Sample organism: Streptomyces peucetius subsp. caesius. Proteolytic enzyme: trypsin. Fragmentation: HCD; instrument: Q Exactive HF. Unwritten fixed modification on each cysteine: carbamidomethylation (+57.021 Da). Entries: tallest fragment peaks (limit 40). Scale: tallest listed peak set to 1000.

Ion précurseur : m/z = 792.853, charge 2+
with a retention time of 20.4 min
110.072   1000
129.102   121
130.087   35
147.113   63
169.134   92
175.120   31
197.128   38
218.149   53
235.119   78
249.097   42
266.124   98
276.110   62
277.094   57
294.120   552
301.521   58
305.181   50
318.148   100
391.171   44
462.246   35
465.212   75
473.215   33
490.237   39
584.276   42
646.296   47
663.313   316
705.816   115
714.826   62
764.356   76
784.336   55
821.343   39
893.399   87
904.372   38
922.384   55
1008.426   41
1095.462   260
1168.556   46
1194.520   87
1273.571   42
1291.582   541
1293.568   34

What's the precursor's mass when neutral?
Take the m/z, subtract 1.00728, multiply what remains by 2, and you get 1583.691 Da.

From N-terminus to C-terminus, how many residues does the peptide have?
Its length is 14 residues.

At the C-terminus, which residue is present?
The residue is lysine (K).

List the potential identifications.
(ac)-NHPVSDETPTCSAK
Confidence: 99%
Other possibilities: n/a

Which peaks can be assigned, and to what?
110.07: immonium H
129.10: y1-H2O
130.09: y1-NH3
147.11: y1
169.13: internal-PV-CO
197.13: internal-PV
218.15: y2
235.12: internal-HP
266.12: a2
276.11: b2-H2O
277.09: b2-NH3
294.12: b2
305.18: y3
391.17: b3
462.25: a4
465.21: y4
473.22: b4-NH3
490.24: b4
646.30: y12++
663.31: y6
705.82: y13-H2O++
714.83: y13++
764.36: y7
784.34: prec-NH3++
821.34: b7
893.40: y8
904.37: b8-H2O
922.38: b8
1008.43: y9
1095.46: y10
1194.52: y11
1273.57: y12-H2O
1291.58: y12

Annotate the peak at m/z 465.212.
Assignment for m/z 465.212: y4, i.e. the last 4 residues (CSAK), charge 1+.